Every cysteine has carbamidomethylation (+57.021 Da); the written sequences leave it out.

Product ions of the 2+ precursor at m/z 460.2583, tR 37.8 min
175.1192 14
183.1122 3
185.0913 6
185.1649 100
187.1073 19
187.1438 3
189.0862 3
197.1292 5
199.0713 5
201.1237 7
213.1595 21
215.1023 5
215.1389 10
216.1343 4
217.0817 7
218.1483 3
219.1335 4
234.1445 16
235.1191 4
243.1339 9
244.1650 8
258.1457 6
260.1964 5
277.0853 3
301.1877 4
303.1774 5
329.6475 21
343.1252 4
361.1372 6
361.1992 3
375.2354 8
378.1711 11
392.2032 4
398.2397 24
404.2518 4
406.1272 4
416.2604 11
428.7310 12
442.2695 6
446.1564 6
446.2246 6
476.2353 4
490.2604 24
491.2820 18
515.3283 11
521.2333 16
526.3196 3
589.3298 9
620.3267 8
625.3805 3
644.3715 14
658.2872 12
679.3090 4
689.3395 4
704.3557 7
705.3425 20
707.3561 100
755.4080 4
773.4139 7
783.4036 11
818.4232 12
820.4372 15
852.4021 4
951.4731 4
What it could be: {"VISESGISK": "very high"}
Error: -0.2 ppm
Share of listed intensity explained: 45%
Cleavages seen: 6 of 8
Observed mass: 918.502 Da
Termini: one end was not made by the enzyme
Residues whose order the peaks leave open: G6-I7, S8-K9
Peak identities: internal IS-H2O (183.1122) | a2 (185.1649) | internal SE-CO (189.0862) | internal SE-H2O (199.0713) | internal IS (201.1237) | b2 (213.1595) | y2-H2O (216.1343) | internal SE (217.0817) | y2 (234.1445) | internal SGI (258.1457) | internal SESG (361.1372) | y4 (404.2518) | y5 (491.2820) | y6 (620.3267) | y7-H2O (689.3395) | y7 (707.3561) | y8 (820.4372)

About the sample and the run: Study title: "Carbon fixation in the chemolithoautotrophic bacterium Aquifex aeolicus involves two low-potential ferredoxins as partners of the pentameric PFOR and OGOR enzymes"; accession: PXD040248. The sample under study is from Aquifex aeolicus. Experimental condition: strain: VF5; material: cells; medium: SME mineral medium with thiosulfate under H2/CO2; time: late exponential phase; extract: total protein extract (5% SDS), S-Trap digestion. enzyme=trypsin. Instrument: Q Exactive (fragmentation by HCD).